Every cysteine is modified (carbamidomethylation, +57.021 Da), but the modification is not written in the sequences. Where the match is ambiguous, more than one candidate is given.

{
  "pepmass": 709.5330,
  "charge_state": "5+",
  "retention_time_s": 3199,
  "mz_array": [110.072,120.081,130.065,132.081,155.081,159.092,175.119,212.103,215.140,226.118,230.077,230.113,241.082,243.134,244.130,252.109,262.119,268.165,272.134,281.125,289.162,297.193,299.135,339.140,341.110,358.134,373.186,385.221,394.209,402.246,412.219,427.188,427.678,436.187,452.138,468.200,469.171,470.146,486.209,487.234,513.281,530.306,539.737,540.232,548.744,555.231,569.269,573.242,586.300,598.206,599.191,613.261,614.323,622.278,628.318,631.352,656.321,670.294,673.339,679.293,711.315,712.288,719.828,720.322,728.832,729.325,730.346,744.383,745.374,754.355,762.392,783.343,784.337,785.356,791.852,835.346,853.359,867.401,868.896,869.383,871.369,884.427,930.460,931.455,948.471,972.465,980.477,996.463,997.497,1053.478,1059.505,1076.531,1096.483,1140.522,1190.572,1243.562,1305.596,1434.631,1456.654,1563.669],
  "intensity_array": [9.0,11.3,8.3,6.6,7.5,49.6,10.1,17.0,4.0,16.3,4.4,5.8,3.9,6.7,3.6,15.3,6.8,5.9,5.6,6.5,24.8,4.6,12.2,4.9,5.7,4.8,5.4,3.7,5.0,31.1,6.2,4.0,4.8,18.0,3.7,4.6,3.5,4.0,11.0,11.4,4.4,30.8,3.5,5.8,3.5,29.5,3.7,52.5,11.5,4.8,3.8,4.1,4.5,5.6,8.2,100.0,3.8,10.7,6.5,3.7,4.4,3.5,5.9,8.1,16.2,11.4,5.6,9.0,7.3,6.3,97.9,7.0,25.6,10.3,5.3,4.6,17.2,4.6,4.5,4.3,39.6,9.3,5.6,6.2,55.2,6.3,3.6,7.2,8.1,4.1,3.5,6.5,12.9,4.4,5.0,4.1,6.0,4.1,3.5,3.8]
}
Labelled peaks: 175.119 is y1, 289.162 is y2, 402.246 is y3, 530.306 is y4, 631.352 is y5, 762.392 is y6, 948.471 is y7, 1076.531 is y8, 1190.572 is y9, 1305.596 is y10, 1434.631 is y11, 972.465 is y16++, 252.109 is b2, 339.140 is b3, 486.209 is b4, 573.242 is b5, 670.294 is b6, 784.337 is b7, 871.369 is b8, 436.187 is b8++, 1096.483 is b10, 548.744 is b10++, 622.278 is b11++, 679.293 is b12++, 1456.654 is b13, 728.832 is b13++, 272.134 is y2-NH3, 385.221 is y3-NH3, 513.281 is y4-NH3, 614.323 is y5-NH3, 744.383 is y6-H2O, 373.186 is y6-NH3++, 930.460 is y7-H2O, 1059.505 is y8-NH3, 468.200 is b4-H2O, 555.231 is b5-H2O, 853.359 is b8-H2O, 427.678 is b8-NH3++, 539.737 is b10-H2O++, 540.232 is b10-NH3++, 719.828 is b13-H2O++, 720.322 is b13-NH3++, 791.852 is b15-H2O++, 868.896 is b17-H2O++, 869.383 is b17-NH3++, 155.081 is int GP, 212.103 is int PN, 215.140 is int LE-CO, 226.118 is int PQ, 230.077 is int DN, 230.113 is int TQ, 243.134 is int LE, 244.130 is int VSG, 262.119 is int FN, 268.165 is int PGL, 281.125 is int SPN-H2O, 299.135 is int SPN, 358.134 is int DNQ, 586.300 is int PQFNV, 110.072 is H immonium, 120.081 is F immonium, 159.092 is W immonium
Possible sequences:
1. HNSFSPNSPQFNVSGPGLLEEDNQWMTQINR - near certain, 99%
Monoisotopic mass: 3542.6273 Da
Error: +0.4 ppm
From protein: N-terminal EF-hand calcium-binding protein 1 (NECAB1, Q8N987)
Location: 190-220
Species: Homo sapiens

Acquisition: The sample was taken from Homo sapiens. Protease used: trypsin. Fragmentation = HCD.